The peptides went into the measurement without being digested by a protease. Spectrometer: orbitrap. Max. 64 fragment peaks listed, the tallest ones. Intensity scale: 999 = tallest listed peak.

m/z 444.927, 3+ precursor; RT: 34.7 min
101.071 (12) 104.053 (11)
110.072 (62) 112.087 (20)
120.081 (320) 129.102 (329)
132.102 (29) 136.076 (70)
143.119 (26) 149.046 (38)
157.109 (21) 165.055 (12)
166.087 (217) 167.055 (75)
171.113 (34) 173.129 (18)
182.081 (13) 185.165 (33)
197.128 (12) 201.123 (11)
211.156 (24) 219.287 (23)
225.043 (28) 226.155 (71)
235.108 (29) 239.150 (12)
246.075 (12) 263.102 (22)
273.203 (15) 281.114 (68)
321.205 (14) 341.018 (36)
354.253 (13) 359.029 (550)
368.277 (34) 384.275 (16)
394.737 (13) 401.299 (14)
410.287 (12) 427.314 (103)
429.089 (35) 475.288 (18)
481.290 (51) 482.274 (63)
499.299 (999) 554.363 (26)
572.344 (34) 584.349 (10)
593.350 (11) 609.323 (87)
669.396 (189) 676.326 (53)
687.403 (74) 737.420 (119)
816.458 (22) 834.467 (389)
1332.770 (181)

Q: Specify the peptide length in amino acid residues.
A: Length: 11 residues.

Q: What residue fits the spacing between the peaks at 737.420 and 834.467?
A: Taking the difference yields 97.047, in agreement with proline (P), residue mass 97.053.

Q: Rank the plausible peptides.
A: RVKDPKKSLDF
How sure: 0.99

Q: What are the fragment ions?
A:
ion	m/z
Imm-R-NH3	112.087
Imm-F	120.081
y1	166.087
int SL-CO	173.129
int SL	201.123
int PK	226.155
b2-NH3	239.150
y2-H2O	263.102
y2	281.114
int PKK	354.253
b3	384.275
b4-H2O	481.290
b4-NH3	482.274
b4	499.299
int PKKSL	554.363
b10^2	584.349
y5	609.323
int PKKSLD	669.396
y6	737.420
y7-H2O	816.458
y7	834.467
precursor	1332.770

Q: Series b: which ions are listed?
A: b3, b4 and b10.

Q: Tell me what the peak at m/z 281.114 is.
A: mz=281.114; ion=y2; description=the last 2 residues (DF), charge 1+